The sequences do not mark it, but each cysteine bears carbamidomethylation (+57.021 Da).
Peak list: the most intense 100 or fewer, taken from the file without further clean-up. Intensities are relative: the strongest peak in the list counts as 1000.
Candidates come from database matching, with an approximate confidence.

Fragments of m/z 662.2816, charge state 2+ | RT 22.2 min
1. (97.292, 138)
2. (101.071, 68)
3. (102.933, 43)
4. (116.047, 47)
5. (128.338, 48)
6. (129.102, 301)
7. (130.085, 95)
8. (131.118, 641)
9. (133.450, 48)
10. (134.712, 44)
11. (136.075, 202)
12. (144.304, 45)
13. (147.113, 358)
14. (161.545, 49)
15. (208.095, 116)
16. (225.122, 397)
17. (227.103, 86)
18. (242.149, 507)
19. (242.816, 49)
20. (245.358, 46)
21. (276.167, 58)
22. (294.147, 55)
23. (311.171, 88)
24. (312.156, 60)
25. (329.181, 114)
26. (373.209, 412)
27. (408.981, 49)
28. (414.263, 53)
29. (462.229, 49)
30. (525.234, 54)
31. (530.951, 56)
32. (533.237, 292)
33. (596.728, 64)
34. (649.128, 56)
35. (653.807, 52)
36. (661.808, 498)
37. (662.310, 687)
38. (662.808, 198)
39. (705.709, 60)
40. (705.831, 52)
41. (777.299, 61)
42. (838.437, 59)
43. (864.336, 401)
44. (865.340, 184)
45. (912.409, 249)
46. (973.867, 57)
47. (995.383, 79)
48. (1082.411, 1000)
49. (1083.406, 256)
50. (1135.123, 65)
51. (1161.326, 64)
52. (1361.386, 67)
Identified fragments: [(147.11, "y1 +K"), (373.21, "y3 +PE"), (533.24, "y4 +C"), (777.30, "y6 +ED"), (864.34, "y7 +S"), (995.38, "y8 +M"), (1082.41, "y9 +S"), (242.15, "b2 +LQ"), (329.18, "b3 +S"), (129.10, "y1-H2O"), (130.09, "y1-NH3"), (596.73, "y10-H2O++"), (225.12, "b2-NH3"), (311.17, "b3-H2O"), (312.16, "b3-NH3"), (227.10, "internal-PE"), (101.07, "immonium Q"), (865.34, "y7 13C"), (1083.41, "y9 13C")]
Top hit: LQSMSEDCPEK, probability 99%
Mods: only the fixed ones
Formula: C52H86N14O22S2
Share of listed intensity explained: 54%
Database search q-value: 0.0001
Source protein: Signal recognition particle subunit SRP72 (TGGT1_275802, S7UNG8)
Taxon: Toxoplasma gondii
Order not fixed by the main ion series: L1-Q2, E6-D7, P9-E10

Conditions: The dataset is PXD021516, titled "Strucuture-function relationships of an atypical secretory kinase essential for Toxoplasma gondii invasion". The sample was taken from Toxoplasma gondii GT1. Protease: trypsin. Acquired on Q Exactive Plus.